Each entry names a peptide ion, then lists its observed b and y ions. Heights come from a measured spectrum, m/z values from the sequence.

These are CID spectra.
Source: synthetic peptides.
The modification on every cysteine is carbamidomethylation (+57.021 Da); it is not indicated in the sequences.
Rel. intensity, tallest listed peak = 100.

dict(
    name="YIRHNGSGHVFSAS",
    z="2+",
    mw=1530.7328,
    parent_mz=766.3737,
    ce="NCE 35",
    data={264.1190: (2, "y3"), 396.1878: (2, "y8^2"), 411.1874: (5, "y4"), 433.2558: (8, "b3"), 510.2558: (2, "y5"), 511.7494: (53, "b9^2"), 550.2494: (1, "y11^2"), 561.2836: (58, "b10^2"), 570.3147: (9, "b4"), 628.3000: (11, "y12^2"), 634.8178: (91, "b11^2"), 647.3148: (10, "y6"), 678.3338: (39, "b12^2"), 684.3576: (16, "b5"), 713.8524: (100, "b13^2"), 741.3791: (11, "b6"), 791.3682: (2, "y8"), 828.4111: (6, "b7"), 848.3897: (12, "y9"), 885.4326: (7, "b8"), 962.4326: (9, "y10"), 1022.4915: (23, "b9"), 1099.4916: (11, "y11"), 1121.5599: (32, "b10"), 1255.5927: (4, "y12"), 1268.6283: (1, "b11")}
)

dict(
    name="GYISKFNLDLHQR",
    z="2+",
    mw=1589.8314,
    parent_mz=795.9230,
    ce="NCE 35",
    data={303.1775: (7, "y2"), 334.1761: (5, "b3"), 421.2082: (8, "b4"), 440.2365: (16, "y3"), 521.7751: (2, "y8^2"), 549.3031: (4, "b5"), 553.3205: (65, "y4"), 585.8226: (12, "y9^2"), 629.3386: (33, "y10^2"), 668.3475: (33, "y5"), 685.8806: (23, "y11^2"), 696.3715: (19, "b6"), 708.8671: (2, "b12^2"), 767.4122: (7, "y12^2"), 781.4315: (15, "y6"), 810.4145: (4, "b7"), 895.4744: (50, "y7"), 923.4985: (9, "b8"), 1038.5255: (31, "b9"), 1042.5428: (100, "y8"), 1151.6095: (8, "b10"), 1170.6378: (13, "y9"), 1257.6698: (17, "y10"), 1288.6685: (10, "b11"), 1370.7539: (1, "y11"), 1416.7271: (6, "b12")}
)

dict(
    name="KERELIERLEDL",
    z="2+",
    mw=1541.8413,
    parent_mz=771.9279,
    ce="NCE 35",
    data={414.2459: (1, "b3"), 527.8038: (5, "b8^2"), 543.2885: (2, "b4"), 584.3458: (2, "b9^2"), 643.3591: (17, "y10^2"), 645.3566: (5, "y5"), 648.8671: (10, "b10^2"), 656.3726: (1, "b5"), 706.3806: (100, "b11^2"), 707.8804: (5, "y11^2"), 887.4833: (2, "y7"), 898.4993: (6, "b7"), 1000.5673: (3, "y8"), 1129.6100: (3, "y9")}
)

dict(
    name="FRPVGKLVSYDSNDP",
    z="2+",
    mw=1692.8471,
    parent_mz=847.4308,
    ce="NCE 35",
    data={304.1768: (2, "b2"), 432.1725: (2, "y4"), 500.2980: (2, "b4"), 631.8482: (4, "b11^2"), 685.4144: (3, "b6"), 732.3857: (11, "b13^2"), 773.8966: (2, "y14^2"), 789.8992: (100, "b14^2"), 797.2948: (2, "y7"), 798.4985: (5, "b7"), 897.5669: (9, "b8"), 1147.6622: (2, "b10"), 1194.5637: (2, "y11"), 1262.6892: (3, "b11"), 1390.6849: (2, "y13")}
)

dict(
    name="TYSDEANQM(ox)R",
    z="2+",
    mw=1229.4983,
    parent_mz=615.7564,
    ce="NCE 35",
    data={175.1190: (7, "y1"), 265.1183: (40, "b2"), 322.1544: (15, "y2"), 352.1503: (4, "b3"), 382.6714: (3, "y6^2"), 440.1849: (3, "y7^2"), 450.2129: (29, "y3"), 467.1772: (20, "b4"), 483.7009: (42, "y8^2"), 564.2559: (53, "y4"), 565.2325: (39, "y9^2"), 596.2198: (44, "b5"), 635.2930: (36, "y5"), 667.2570: (8, "b6"), 764.3356: (22, "y6"), 781.2999: (7, "b7"), 879.3625: (20, "y7"), 909.3585: (4, "b8"), 966.3945: (100, "y8"), 1056.3939: (9, "b9")}
)

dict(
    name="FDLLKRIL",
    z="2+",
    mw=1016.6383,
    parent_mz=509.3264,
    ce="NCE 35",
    data={245.1860: (3, "y2"), 263.1026: (17, "b2"), 321.7367: (7, "y5^2"), 376.1867: (25, "b3"), 378.2787: (100, "y6^2"), 387.2371: (6, "b6^2"), 401.2871: (21, "y3"), 435.7922: (28, "y7^2"), 443.7791: (21, "b7^2"), 489.2708: (4, "b4"), 529.3820: (53, "y4"), 642.4661: (36, "y5"), 755.5502: (18, "y6"), 773.4669: (4, "b6"), 870.5771: (2, "y7")}
)

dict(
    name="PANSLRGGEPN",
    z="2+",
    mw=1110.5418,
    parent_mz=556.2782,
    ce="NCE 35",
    data={169.0972: (3, "b2"), 230.1135: (42, "y2"), 283.1401: (4, "b3"), 348.6930: (1, "b7^2"), 370.1721: (3, "b4"), 441.7250: (10, "b9^2"), 473.1991: (8, "y5"), 483.2562: (3, "b5"), 490.2514: (34, "b10^2"), 507.7518: (9, "y10^2"), 629.3002: (10, "y6"), 639.3573: (8, "b6"), 696.3787: (2, "b7"), 742.3842: (7, "y7"), 753.4002: (6, "b8"), 829.4163: (8, "y8"), 882.4428: (100, "b9"), 943.4592: (24, "y9"), 1014.4963: (5, "y10")}
)

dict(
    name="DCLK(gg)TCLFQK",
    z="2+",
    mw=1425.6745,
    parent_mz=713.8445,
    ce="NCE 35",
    data={275.1714: (10, "y2"), 276.0649: (19, "b2"), 389.1489: (16, "b3"), 422.2398: (28, "y3"), 503.2282: (3, "b7^2"), 519.7737: (7, "y7^2"), 535.3239: (14, "y4"), 576.7625: (41, "b8^2"), 631.2868: (33, "b4"), 640.7917: (7, "b9^2"), 656.3311: (100, "y9^2"), 695.3545: (97, "y5"), 732.3345: (10, "b5"), 796.4022: (96, "y6"), 892.3652: (6, "b6"), 1005.4492: (20, "b7"), 1038.5400: (44, "y7"), 1151.6241: (16, "y8"), 1152.5176: (21, "b8"), 1280.5762: (16, "b9")}
)

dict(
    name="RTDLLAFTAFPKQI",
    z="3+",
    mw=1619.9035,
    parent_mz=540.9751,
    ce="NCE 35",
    data={243.6372: (3, "b4^2"), 260.1605: (3, "y2"), 316.6920: (4, "y5^2"), 335.6978: (3, "b6^2"), 352.2105: (1, "y6^2"), 373.1830: (1, "b3"), 388.2554: (2, "y3"), 402.7343: (5, "y7^2"), 409.2320: (8, "b7^2"), 459.7558: (30, "b8^2"), 476.2686: (9, "y8^2"), 485.3082: (43, "y4"), 486.2671: (100, "b4"), 495.2744: (12, "b9^2"), 511.7871: (2, "y9^2"), 568.8086: (23, "b10^2"), 599.3511: (7, "b5"), 617.3350: (2, "b11^2"), 632.3766: (39, "y5"), 670.3882: (15, "b6"), 681.3824: (18, "b12^2"), 682.3846: (17, "y12^2"), 703.4138: (13, "y6"), 745.4117: (98, "b13^2"), 804.4614: (5, "y7"), 817.4567: (9, "b7"), 918.5043: (2, "b8"), 989.5414: (10, "b9"), 1136.6099: (4, "b10"), 1361.7576: (2, "b12")}
)

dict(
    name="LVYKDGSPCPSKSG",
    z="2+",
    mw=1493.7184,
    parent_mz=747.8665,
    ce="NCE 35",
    data={291.1663: (5, "y3"), 376.2231: (5, "b3"), 378.1983: (2, "y4"), 438.6976: (1, "y9^2"), 475.2511: (34, "y5"), 496.2111: (1, "y10^2"), 504.3181: (3, "b4"), 560.2586: (18, "y11^2"), 602.7870: (2, "b11^2"), 619.3450: (23, "b5"), 635.2817: (6, "y6"), 641.7902: (100, "y12^2"), 666.8345: (7, "b12^2"), 676.3665: (9, "b6"), 691.3245: (10, "y13^2"), 710.3505: (30, "b13^2"), 732.3345: (48, "y7"), 763.3985: (19, "b7"), 819.3665: (9, "y8"), 860.4512: (3, "b8"), 876.3880: (35, "y9"), 991.4149: (47, "y10"), 1020.4819: (46, "b9"), 1117.5347: (2, "b10"), 1119.5099: (17, "y11"), 1204.5667: (15, "b11"), 1282.5732: (21, "y12")}
)

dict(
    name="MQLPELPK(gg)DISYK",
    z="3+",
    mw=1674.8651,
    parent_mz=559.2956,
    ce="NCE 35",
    data={199.1077: (2, "y3^2"), 260.1064: (25, "b2"), 310.1761: (2, "y2"), 373.1904: (16, "b3"), 397.2082: (6, "y3"), 470.2432: (3, "b4"), 482.7585: (100, "y7^2"), 510.2922: (9, "y4"), 526.2839: (5, "b8^2"), 539.3006: (41, "y8^2"), 583.7974: (3, "b9^2"), 599.2858: (14, "b5"), 603.8219: (3, "y9^2"), 625.3192: (10, "y5"), 640.3394: (1, "b10^2"), 652.3483: (57, "y10^2"), 708.8903: (74, "y11^2"), 712.3698: (27, "b6"), 765.3871: (11, "b12^2"), 772.9196: (14, "y12^2"), 809.4226: (1, "b7"), 867.4570: (3, "y6"), 964.5098: (16, "y7"), 1077.5939: (2, "y8")}
)

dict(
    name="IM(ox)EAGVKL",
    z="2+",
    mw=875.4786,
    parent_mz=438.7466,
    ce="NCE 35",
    data={132.1019: (9, "y1"), 244.1656: (8, "y5^2"), 260.1969: (46, "y2"), 261.1267: (44, "b2"), 359.2653: (12, "y3"), 373.1993: (23, "b7^2"), 382.2046: (35, "y7^2"), 390.1693: (16, "b3"), 416.2867: (42, "y4"), 461.2065: (10, "b4"), 487.3239: (18, "y5"), 518.2279: (4, "b5"), 616.3665: (100, "y6"), 617.2963: (92, "b6"), 745.3913: (19, "b7"), 763.4019: (28, "y7")}
)

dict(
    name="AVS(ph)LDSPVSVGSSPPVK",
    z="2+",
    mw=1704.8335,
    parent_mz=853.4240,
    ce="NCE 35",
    data={338.1112: (2, "b3"), 343.2340: (7, "y3"), 440.2867: (55, "y4"), 451.1952: (3, "b4"), 527.3188: (13, "y5"), 566.2222: (13, "b5"), 570.8166: (3, "y12^2"), 614.3508: (8, "y6"), 628.3301: (2, "y13^2"), 653.2542: (21, "b6"), 671.3723: (100, "y7"), 684.8721: (5, "y14^2"), 750.3069: (16, "b7"), 768.3713: (15, "y15^2"), 770.4407: (22, "y8"), 817.9055: (12, "y16^2"), 857.4727: (3, "y9"), 936.4074: (4, "b9"), 956.5411: (3, "y10"), 1035.4758: (11, "b10"), 1053.5939: (50, "y11"), 1092.4973: (3, "b11"), 1140.6259: (31, "y12"), 1179.5293: (5, "b12"), 1255.6528: (23, "y13"), 1266.5613: (10, "b13"), 1368.7369: (2, "y14"), 1559.7352: (4, "b16")}
)

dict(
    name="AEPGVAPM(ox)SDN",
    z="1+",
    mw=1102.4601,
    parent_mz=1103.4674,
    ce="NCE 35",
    data={579.2079: (23, "y5"), 650.2450: (9, "y6"), 856.3869: (1, "b9"), 903.3876: (100, "y9"), 971.4139: (6, "b10")}
)